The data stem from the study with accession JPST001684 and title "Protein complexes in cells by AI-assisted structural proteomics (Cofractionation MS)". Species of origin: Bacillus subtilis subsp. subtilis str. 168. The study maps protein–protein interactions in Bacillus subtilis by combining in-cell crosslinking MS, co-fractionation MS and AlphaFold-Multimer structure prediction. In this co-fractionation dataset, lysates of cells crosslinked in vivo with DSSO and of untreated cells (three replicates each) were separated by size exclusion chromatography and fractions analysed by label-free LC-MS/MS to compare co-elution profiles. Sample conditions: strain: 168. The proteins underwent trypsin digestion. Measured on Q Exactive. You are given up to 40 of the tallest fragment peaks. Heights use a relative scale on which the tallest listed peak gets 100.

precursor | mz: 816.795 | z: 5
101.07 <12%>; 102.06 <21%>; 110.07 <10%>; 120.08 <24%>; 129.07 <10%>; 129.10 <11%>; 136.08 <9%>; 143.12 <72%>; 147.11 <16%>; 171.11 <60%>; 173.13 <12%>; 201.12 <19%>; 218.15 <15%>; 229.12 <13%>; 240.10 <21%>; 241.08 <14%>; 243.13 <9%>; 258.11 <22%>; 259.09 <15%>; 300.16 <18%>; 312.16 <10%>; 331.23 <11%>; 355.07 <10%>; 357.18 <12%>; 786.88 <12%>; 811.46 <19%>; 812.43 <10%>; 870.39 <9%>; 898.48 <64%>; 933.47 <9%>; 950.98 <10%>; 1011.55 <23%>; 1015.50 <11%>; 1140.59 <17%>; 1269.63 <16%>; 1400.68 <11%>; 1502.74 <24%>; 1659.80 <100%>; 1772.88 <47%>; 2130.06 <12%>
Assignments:
1659.80	y16
143.12	a2
898.48	y9
171.11	b2
1772.88	y17
1011.55	y10
258.11	int(EQ)
102.06	imm(E)
240.10	int(EQ-H2O)
201.12	y2-NH3
811.46	y8
300.16	b3
1140.59	y11
1269.63	y12
147.11	y1
218.15	y2
259.09	int(EE)
241.08	int(EE-H2O)
229.12	int(VE)
786.88	y15^2
357.18	int(VEQ)
101.07	imm(Q)
129.10	y1-H2O
331.23	y3
1400.68	y13
1015.50	y19^2
950.98	y18^2
110.07	imm(H)
243.13	int(LE)
Matches:
#1 GLEESIESINQHTDGQAAAVEQISATMQ[Deamidated]EISGSAQHLAK | strong
Modified residues: deamidation on Q28
Chemical formula: C169H275N49O66S
Calculated monoisotopic mass: 4078.9389 Da
Explained intensity: 83%
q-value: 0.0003
Source protein: Putative sensory transducer protein YfmS (yfmS, O06477)
Location: 239-277
Taxon: Bacillus subtilis